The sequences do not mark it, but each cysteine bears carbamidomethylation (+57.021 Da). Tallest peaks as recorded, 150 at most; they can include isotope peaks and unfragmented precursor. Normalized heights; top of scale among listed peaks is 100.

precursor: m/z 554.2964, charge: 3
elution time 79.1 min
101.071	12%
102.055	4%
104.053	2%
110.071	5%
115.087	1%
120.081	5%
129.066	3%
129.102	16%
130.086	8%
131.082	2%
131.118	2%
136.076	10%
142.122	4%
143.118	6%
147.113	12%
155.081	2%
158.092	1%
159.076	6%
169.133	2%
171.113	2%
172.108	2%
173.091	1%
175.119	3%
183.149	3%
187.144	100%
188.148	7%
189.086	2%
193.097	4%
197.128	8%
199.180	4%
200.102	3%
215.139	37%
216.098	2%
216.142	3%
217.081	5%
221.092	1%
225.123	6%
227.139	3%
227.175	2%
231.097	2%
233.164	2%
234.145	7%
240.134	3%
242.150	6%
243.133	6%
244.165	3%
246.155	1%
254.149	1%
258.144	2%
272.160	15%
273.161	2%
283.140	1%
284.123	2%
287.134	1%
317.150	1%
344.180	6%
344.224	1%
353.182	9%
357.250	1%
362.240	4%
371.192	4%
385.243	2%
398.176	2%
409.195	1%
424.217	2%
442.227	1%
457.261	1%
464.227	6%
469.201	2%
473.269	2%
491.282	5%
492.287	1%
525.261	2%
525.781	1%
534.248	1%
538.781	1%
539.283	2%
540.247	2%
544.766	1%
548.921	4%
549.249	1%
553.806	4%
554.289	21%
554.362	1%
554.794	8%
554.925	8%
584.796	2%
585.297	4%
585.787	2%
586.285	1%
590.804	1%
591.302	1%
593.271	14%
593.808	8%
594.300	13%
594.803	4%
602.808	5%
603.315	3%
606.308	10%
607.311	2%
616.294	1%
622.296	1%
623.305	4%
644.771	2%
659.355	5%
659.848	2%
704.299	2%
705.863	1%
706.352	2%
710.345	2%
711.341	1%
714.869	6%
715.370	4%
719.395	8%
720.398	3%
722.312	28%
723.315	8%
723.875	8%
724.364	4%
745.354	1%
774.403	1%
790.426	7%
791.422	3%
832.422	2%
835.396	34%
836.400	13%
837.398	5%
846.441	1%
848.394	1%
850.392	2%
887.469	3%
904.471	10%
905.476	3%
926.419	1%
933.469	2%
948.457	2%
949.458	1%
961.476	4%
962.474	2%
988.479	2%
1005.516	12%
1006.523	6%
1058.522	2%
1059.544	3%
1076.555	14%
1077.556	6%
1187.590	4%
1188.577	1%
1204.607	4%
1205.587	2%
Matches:
* TIEIQATNALDEKSK 99%
Mods: none
Formula: C70H121N19O27
Error: -0.3 ppm
Matched intensity: 55%
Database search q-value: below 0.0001
Species: Homo sapiens
Measured neutral mass: 1659.867 Da
Stretches of unproven order: T1-I2
Matched peaks: 101.071 is Imm-Q; 102.055 is Imm-E; 129.102 is y1-H2O; 130.086 is y1-NH3; 147.113 is y1; 155.081 is AT-H2O internal; 172.108 is QA-CO internal; 173.091 is AT internal; 187.144 is a2; 188.148 is a2 13C; 197.128 is b2-H2O; 200.102 is QA internal; 215.139 is b2; 216.098 is TN internal; 216.142 is b2 13C; 225.123 is IE-H2O internal; 234.145 is y2; 240.134 is EK-H2O internal; 242.150 is IQ internal; 243.133 is IE internal; 258.144 is EK internal; 287.134 is ATN internal; 344.180 is b3; 344.224 is y3-H2O; 353.182 is EIQ-H2O internal; 362.240 is y3; 371.192 is EIQ internal; 442.227 is EIQA internal; 457.261 is b4; 473.269 is y4-H2O; 491.282 is y4; 492.287 is y4 13C; 538.781 is y10++; 539.283 is y10++ 13C; 593.808 is y11-H2O++; 594.300 is y11-NH3++; 594.803 is y11-NH3++ 13C; 602.808 is y11++; 603.315 is y11++ 13C; 606.308 is y5; 607.311 is y5 13C; 659.355 is y12++; 705.863 is b13-NH3++; 714.869 is y13-H2O++; 715.370 is y13-H2O++ 13C; 719.395 is y6; 720.398 is y6 13C; 723.875 is y13++; 790.426 is y7; 791.422 is y7 13C; 904.471 is y8; 905.476 is y8 13C; 1005.516 is y9; 1006.523 is y9 13C; 1076.555 is y10; 1077.556 is y10 13C; 1187.590 is y11-NH3; 1204.607 is y11

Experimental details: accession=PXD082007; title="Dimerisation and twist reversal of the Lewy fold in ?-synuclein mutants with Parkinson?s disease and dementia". The sample is from Homo sapiens. Recorded for this sample: material: brain; extract: sarkosyl-insoluble fraction; clinical group: Parkinson's disease; method: label-free LC-MS/MS, Q Exactive Plus. Enzyme used for proteolysis: trypsin. Ions fragmented via HCD.